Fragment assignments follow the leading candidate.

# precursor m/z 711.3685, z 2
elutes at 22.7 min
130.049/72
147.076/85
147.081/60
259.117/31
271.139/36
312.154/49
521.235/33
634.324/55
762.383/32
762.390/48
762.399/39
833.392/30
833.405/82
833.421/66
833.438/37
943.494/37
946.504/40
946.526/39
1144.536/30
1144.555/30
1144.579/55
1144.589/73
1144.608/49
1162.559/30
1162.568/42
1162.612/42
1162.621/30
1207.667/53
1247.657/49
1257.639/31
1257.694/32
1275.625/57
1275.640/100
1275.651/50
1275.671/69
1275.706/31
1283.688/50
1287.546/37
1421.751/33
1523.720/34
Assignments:
y1: 147.076
y1-NH3: 130.049
b8: 833.421
y12-H2O: 1275.625
b5: 634.324
b12: 1275.651
b11: 1162.568
b9: 946.504
b4: 521.235
b7: 762.383
b12-H2O: 1257.639
y11-NH3: 1162.559
b11-H2O: 1144.555
ID: KNYDIGAALDTIQ (0.99)
Modifications: none
Chemical formula: C62H100N16O22
Theoretical neutral mass: 1420.7198 Da
Matched intensity: 33%
Species: Homo sapiens
Observed mass: 1420.722 Da
Residues the ladder does not order: K1-D4, G6-A7, D10-T11

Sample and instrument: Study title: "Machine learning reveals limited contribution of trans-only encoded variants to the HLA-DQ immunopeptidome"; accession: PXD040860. The sample is from Homo sapiens. Recorded for this sample: run type: fraction series; strain: IHW09090; material: HLA-homozygous B lymphoblastoid cells; medium: RPMI with 15% fetal bovine serum and sodium pyruvate; extract: HLA-DQ-bound peptides (SPVL3 antibody affinity eluate); fraction: RP-HPLC fraction 21. The analysis was done without digesting the sample with a protease. Mass spectrometer: TripleTOF 5600.